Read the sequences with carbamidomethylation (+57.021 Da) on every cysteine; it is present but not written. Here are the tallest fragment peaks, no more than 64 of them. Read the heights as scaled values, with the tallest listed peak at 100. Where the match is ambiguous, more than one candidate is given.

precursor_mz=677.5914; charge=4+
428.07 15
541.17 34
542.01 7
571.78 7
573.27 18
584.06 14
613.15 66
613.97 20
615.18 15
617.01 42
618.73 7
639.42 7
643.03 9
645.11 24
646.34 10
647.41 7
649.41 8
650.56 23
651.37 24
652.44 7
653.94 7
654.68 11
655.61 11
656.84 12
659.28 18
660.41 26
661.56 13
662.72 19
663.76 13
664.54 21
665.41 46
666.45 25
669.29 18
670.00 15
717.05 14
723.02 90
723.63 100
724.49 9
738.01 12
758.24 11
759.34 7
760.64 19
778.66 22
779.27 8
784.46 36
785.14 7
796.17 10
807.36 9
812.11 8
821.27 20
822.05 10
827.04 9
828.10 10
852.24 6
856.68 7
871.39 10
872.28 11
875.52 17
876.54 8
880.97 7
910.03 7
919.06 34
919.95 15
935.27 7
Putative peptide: DLQAICGLSCDELSSMVLELKGLR
Confidence: near certain, 99%
Also possible: none
Modified residues: only the fixed ones
Chemical formula: C113H195N31O39S3
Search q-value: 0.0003
Neutral mass: 2706.336 Da
Order not shown by the fragments: D1-Q3, C6-G7, C10-D11, E12-L13, S14-R24
Identified fragments:
723.02  y19^3
613.15  y16^3
617.01  y11^2
784.46  y21^3
919.06  y16^2
541.17  b5
875.52  y15^2
428.07  b4
738.01  y13^2
758.24  b7
871.39  b8
910.03  y16-H2O^2
542.01  b5 iso1

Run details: Digestion: trypsin. How were the ions fragmented? By CID. Fragments were measured at unit resolution, so match them within 0.5 m/z.